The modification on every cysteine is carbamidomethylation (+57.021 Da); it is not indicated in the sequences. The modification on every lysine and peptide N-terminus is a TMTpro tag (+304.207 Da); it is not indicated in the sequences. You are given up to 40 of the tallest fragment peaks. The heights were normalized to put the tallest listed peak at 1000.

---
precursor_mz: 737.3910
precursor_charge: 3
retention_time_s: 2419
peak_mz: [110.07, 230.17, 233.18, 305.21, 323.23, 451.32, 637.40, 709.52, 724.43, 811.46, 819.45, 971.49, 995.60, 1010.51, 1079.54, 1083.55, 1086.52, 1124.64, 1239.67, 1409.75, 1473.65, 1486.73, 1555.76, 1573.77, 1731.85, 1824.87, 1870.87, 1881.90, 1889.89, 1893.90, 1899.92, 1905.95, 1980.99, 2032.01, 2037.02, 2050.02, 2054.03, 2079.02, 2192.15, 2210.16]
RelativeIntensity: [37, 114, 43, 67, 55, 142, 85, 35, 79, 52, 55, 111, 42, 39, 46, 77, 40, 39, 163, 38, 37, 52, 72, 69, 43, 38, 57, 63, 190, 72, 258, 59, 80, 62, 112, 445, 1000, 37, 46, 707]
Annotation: 305.21 -> intact tag; 451.32 -> y(1); 637.40 -> y(2); 709.52 -> a(1); 724.43 -> y(3); 811.46 -> y(4); 971.49 -> y(5); 995.60 -> b(3); 1086.52 -> y(6); 1124.64 -> b(4); 1239.67 -> b(5); 1473.65 -> y(9); 1486.73 -> b(7); 1555.76 -> b(8)-H2O; 1573.77 -> b(8); 2210.16 -> precursor
ID: KEEEDCSSWK
Reliability: 99%
Next best: -
PTMs: only the fixed ones
Calculated mass: 2209.1507 Da
Backbone bonds with an ion: 8 of 9
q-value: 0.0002
Protein's organism: Rattus norvegicus
Measured neutral mass: 2209.151 Da
Order taken from the database: none

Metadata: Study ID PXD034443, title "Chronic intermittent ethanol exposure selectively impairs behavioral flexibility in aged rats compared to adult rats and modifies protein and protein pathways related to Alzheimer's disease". Sample origin: Rattus norvegicus. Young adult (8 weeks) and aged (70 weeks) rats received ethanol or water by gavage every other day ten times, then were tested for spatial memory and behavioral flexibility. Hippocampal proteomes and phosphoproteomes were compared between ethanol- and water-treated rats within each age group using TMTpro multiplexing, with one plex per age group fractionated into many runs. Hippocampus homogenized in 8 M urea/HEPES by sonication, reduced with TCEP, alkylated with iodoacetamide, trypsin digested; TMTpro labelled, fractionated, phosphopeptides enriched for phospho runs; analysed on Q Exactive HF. The protease used was trypsin. Note that the instrument was Q Exactive HF.